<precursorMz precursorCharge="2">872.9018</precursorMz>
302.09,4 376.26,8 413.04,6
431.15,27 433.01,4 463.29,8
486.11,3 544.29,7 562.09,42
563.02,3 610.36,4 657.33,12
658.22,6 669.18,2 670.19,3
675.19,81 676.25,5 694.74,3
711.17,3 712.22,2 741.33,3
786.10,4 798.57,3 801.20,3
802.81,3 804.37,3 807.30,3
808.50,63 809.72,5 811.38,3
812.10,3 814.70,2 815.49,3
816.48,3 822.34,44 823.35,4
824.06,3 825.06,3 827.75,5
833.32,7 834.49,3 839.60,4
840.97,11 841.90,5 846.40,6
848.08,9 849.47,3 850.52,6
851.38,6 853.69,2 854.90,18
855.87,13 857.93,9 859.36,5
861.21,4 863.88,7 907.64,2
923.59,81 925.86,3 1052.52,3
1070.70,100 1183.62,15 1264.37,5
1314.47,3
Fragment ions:
m/z 376.26: y1 +K[TMT6plex]
m/z 463.29: y2 +S
m/z 610.36: y3 +M[Oxidation]
m/z 923.59: y6 +DPT
m/z 1070.70: y7 +F
m/z 1183.62: y8 +I
m/z 302.09: b3 +[Acetyl]-SGD
m/z 431.15: b4 +E
m/z 562.09: b5 +M
m/z 675.19: b6 +I
m/z 822.34: b7 +F
m/z 1052.52: y7-H2O
m/z 413.04: b4-H2O
m/z 544.29: b5-H2O
m/z 657.33: b6-H2O
m/z 804.37: b7-H2O
m/z 808.50: y5 or y12²⁺
m/z 863.88: p-H2O²⁺
m/z 563.02: b5+i
m/z 658.22: b6-H2O+i
m/z 676.25: b6+i
m/z 823.35: b7+i
Proposed peptide: [Acetyl]-SGDEMIFDPTM[Oxidation]SK[TMT6plex] (prob. 99%)
PTMs: acetylation on the N-terminus, oxidation on M11 and a TMT 6/10/11-plex tag on K13
Molecular formula: C71[13C]4H118N15[15N]O27S2
Monoisotopic mass: 1743.7898 Da
Matched intensity: 73%
Bond coverage: 8 of 12
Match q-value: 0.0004
Neutral mass: 1743.789 Da
Residues whose order the peaks leave open: S1-D3, D8-T10

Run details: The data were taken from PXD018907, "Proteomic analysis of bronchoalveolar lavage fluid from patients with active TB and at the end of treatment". The sample derives from Homo sapiens. The sample: material: bronchoalveolar lavage fluid supernatant; mixed groups: active TB pretreatment and end of treatment in one TMT set; extract: albumin and IgG depleted, C18 StageTip fractionated peptides; fraction: fraction 2. Proteolytic enzyme: trypsin. The peptide ions were fragmented by CID; the mass spectrometer was Orbitrap Fusion Lumos. Fragment masses are of low resolution, good to about 0.5 m/z.